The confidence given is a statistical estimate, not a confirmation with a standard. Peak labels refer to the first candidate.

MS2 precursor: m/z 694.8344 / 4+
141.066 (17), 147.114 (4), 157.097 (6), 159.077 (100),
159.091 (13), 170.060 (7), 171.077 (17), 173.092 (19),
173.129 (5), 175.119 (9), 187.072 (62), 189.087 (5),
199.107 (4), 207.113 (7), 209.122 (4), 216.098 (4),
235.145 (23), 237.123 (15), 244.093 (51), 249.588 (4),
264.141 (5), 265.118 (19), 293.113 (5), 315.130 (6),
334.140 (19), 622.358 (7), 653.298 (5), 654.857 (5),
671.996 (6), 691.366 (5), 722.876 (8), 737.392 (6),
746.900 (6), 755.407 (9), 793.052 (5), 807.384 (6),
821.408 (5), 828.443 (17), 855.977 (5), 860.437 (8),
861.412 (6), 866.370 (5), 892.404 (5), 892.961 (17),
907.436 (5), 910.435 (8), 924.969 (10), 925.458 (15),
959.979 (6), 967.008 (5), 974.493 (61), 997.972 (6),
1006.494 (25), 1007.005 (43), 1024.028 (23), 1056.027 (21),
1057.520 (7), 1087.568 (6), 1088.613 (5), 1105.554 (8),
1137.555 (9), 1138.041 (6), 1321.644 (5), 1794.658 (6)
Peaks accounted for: 147.114 [y1]; 159.077 [a2]; 187.072 [b2]; 216.098 [a3]; 244.093 [b3]; 315.130 [b4]; 722.876 [y12^2]; 821.408 [y20^3]; 828.443 [y14-CH4SO^2]; 860.437 [y14^2]; 892.961 [y15-CH4SO^2]; 924.969 [y15^2]; 974.493 [y16-CH4SO^2]; 997.972 [y16-NH3^2]; 1006.494 [y16^2]; 1024.028 [y17-CH4SO^2]; 1056.027 [y17^2]; 1105.554 [y18-CH4SO^2]; 1137.555 [y18^2]
Top candidate: DAGASTYVYEFQHRPSFSSVM[+15.9949]RPK (90%)
Modified residues: oxidation on M21 | Elemental formula: C123H182N34O38S | Cleavages seen: 10 of 23 | Source protein: Carboxylic ester hydrolase (LOC100050685, A0A9L0SFT5) | Residues: 425-448 | Organism: Equus caballus | Measured neutral mass: 2775.308 Da | Order not fixed by the main ion series: D1-A2, S5-T6, F11-Q12, H13-P23

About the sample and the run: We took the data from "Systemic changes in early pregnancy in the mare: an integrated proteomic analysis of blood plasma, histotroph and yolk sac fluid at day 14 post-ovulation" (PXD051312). Sample origin: Equus caballus. Proteins were digested with trypsin. Precursor fragmentation: HCD.